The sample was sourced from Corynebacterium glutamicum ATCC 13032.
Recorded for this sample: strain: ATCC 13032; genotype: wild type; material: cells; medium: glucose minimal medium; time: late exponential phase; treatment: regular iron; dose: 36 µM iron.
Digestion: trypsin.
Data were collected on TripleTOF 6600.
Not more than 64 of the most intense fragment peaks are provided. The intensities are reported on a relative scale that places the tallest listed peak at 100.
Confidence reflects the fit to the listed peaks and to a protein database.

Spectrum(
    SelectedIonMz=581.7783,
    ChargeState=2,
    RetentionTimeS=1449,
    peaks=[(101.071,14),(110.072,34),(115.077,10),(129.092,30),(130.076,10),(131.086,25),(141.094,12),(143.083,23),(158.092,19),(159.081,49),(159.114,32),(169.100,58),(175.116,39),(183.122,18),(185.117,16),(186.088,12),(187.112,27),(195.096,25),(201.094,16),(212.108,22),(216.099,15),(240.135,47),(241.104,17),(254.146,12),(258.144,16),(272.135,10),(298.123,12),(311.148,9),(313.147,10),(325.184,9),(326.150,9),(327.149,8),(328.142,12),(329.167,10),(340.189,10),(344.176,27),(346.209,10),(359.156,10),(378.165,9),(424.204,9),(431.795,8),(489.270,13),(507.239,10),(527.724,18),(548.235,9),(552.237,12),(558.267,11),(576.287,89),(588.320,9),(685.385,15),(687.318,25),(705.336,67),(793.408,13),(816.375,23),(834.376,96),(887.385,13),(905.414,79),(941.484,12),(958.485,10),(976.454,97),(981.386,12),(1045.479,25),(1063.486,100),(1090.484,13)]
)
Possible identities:
* VSAAEESQWR	high, 99%
Mods: none
Formula: C49H75N15O18
Monoisotopic mass: 1161.5415 Da
Mass error: +0.5 ppm
Matched intensity: 59%
Protein match: DNA repair ATPase (cgR_1776, A0AB72VBL6)
Location: 384-393
Species: Corynebacterium glutamicum
Measured neutral mass: 1161.542 Da
Matched peaks: y1 +R (175.116), y4 +SQW (576.287), y5 +E (705.336), y6 +E (834.376), y7 +A (905.414), y8 +A (976.454), y9 +S (1063.486), b3 +VSA (258.144), y1-NH3 (158.092), y2-NH3 (344.176), y5-H2O (687.318), y6-H2O (816.375), y7-H2O (887.385), y9-H2O (1045.479), b2-H2O (169.100), b3-H2O (240.135), a2 (159.114), int AA (143.083), int SQ (216.099), int SAAE (359.156), immonium Q (101.071)